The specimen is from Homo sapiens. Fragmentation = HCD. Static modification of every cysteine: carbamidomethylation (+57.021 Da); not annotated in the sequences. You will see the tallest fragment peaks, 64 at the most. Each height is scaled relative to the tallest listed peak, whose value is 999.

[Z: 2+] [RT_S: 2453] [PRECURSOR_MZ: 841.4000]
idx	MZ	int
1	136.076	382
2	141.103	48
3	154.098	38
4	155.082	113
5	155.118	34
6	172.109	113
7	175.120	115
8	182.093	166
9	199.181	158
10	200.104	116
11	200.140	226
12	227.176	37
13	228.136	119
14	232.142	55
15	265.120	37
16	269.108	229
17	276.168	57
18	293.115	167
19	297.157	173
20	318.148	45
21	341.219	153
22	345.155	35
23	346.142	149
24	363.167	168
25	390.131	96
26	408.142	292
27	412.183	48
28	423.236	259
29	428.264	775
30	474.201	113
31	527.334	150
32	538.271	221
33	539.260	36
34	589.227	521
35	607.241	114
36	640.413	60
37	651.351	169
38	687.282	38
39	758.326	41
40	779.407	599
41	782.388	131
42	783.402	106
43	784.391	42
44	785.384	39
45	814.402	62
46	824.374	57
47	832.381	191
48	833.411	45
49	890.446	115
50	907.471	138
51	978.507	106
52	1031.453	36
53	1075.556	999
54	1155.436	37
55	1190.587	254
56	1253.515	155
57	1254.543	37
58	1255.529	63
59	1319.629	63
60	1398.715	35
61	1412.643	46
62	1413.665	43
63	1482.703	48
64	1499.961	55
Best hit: QAYEDPAQGALDFTR, probability 0.99
Modifications: none
Share of listed intensity explained: 65%
Protein: Ephrin type-A receptor 1 (EPHA1, P21709)
Location: 603-617
Neutral mass: 1680.785 Da
Order taken from the database: Q1-A2, G9-A10
Annotated peaks: 1075.556: y10, 779.407: y7, 589.227: b5-H2O, 136.076: immonium Y, 408.142: internal-YED, 423.236: y3, 1190.587: y11, 538.271: y4, 832.381: precursor-H2O++, 297.157: internal-PAQ, 651.351: y5, 363.167: b3, 293.115: internal-YE, 182.093: b2-H2O, 346.142: b3-NH3, 907.471: y8, 200.104: b2, 175.120: y1, 890.446: y8-NH3, 607.241: b5, 172.109: a2, 474.201: b4-H2O, 978.507: y9, 390.131: internal-YED-H2O, 1319.629: y12, 276.168: y2, 1482.703: y13, 412.183: internal-DPAQ, 265.120: internal-YE-CO, 1031.453: b10, 345.155: b3-H2O